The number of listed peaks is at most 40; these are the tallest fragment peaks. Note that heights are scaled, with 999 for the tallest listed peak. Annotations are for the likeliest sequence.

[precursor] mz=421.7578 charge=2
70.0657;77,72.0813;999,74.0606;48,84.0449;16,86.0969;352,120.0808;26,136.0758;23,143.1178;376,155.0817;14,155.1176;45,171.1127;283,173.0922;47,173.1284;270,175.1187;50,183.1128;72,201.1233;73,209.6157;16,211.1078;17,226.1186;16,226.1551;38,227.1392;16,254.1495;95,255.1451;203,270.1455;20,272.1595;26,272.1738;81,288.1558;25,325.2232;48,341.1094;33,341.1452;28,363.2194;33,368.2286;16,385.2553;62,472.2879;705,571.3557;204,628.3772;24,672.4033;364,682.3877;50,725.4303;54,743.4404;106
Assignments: y1 +R (175.1187), y2 +P (272.1738), y3 +L (385.2553), y4 +S (472.2879), y6 +TV (672.4033), y7 +A (743.4404), b2 +VA (171.1127), b3 +T (272.1595), y2-NH3 (255.1451), y3-NH3 (368.2286), y7-H2O (725.4303), y7-H2O++ (363.2194), b3-H2O (254.1495), a2 (143.1178), int(AT-H2O) (155.0817), int(AT) (173.0922), int(TV-CO) (173.1284), int(TV-H2O) (183.1128), int(TV) (201.1233), int(TVS-H2O) (270.1455), int(TVS) (288.1558), Imm-P (70.0657), Imm-V (72.0813), Imm-T (74.0606), Imm-L/I (86.0969)
Ranked matches:
1. VATVSLPR, probability 98%
Modified residues: none | Molecular formula: C37H67N11O11 | Monoisotopic mass: 841.5022 Da | Error: -1.3 ppm | Share of listed intensity explained: 88% | Bonds covered: 7 of 7 | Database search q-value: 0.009 | Source protein: Trypsin (P00761) | Location: 108-115

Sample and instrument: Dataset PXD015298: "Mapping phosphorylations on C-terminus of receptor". The sample originates from Spodoptera frugiperda. The study maps phosphorylation sites on the C-terminal tail of the engineered receptor β2V2R, a GPCR in complex with beta-arrestin, produced in insect cells. Gel bands of the receptor were digested and analysed to find the phosphorylation states of C-terminal peptides. Experimental condition: extract: in-gel tryptic digest. The protein sample was treated with trypsin for digestion. Instrument of acquisition: Q Exactive HF. The software merged each recognised isotope cluster into one peak at charge 1.